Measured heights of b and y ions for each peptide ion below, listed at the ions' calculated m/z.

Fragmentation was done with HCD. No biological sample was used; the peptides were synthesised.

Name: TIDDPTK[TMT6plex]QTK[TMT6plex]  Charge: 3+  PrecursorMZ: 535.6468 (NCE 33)
215.139 16 b2
330.166 5 b3
376.276 7 y1
445.193 5 b4
477.323 10 y2
481.824 7 y4 2+
500.779 2 b7 2+
532.347 7 y5 2+
564.809 1 b8 2+
580.874 89 y6 2+
605.382 13 y3
638.387 24 y7 2+
695.901 100 y8 2+
752.443 3 y9 2+

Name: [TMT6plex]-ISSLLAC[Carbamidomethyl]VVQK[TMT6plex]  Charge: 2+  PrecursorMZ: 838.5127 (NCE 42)
343.254 98 b1
376.276 100 y1
430.286 58 b2
504.334 73 y2
517.318 97 b3
603.403 50 y3
630.402 88 b4
702.471 16 y4
743.486 63 b5
814.524 44 b6
862.502 18 y5
933.539 19 y6
974.554 32 b7
1046.623 10 y7
1073.623 12 b8
1159.707 2 y8
1172.691 8 b9
1246.739 2 y9
1300.750 2 b10
1333.771 6 y10

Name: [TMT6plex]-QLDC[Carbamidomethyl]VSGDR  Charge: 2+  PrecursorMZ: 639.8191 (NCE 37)
175.119 100 y1
290.146 3 y2
347.167 5 y3
358.229 49 b1
434.199 9 y4
471.313 19 b2
533.268 6 y5
586.340 78 b3
693.298 88 y6
746.370 44 b4
808.325 18 y7
845.439 21 b5
921.409 33 y8
932.471 15 b6
989.492 7 b7
1104.519 45 b8

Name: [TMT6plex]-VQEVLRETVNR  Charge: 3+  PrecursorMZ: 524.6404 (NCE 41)
175.119 77 y1
289.162 11 y2
329.239 31 b1
387.714 4 y6 2+
388.230 11 y3
444.257 4 y7 2+
457.297 47 b2
477.800 12 b6 2+
489.278 31 y4
493.791 33 y8 2+
542.322 12 b7 2+
586.340 100 b3
592.845 30 b8 2+
618.321 41 y5
622.341 17 y10 2+
642.380 11 b9 2+
685.408 48 b4
699.401 33 b10 2+
798.492 11 b5
1184.684 2 b8
1243.675 3 y10

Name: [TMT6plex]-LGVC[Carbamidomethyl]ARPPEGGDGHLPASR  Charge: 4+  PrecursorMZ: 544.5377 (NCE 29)
175.119 4 y1
215.624 7 y4 2+
262.151 1 y2
272.166 2 y5 2+
333.188 3 y3
340.696 2 y6 2+
343.254 1 b1
369.206 9 y7 2+
430.241 100 y4
443.760 6 b6 2+
499.344 2 b3
543.325 20 y5
544.942 41 b14 3+
582.637 8 b15 3+
596.789 1 y12 2+
605.334 4 b9 2+
633.845 1 b10 2+
645.315 4 y13 2+
659.375 1 b4
662.356 3 b11 2+
719.869 32 b12 2+
748.380 74 b13 2+
816.909 23 b14 2+
873.451 2 b15 2+
916.945 2 y18 2+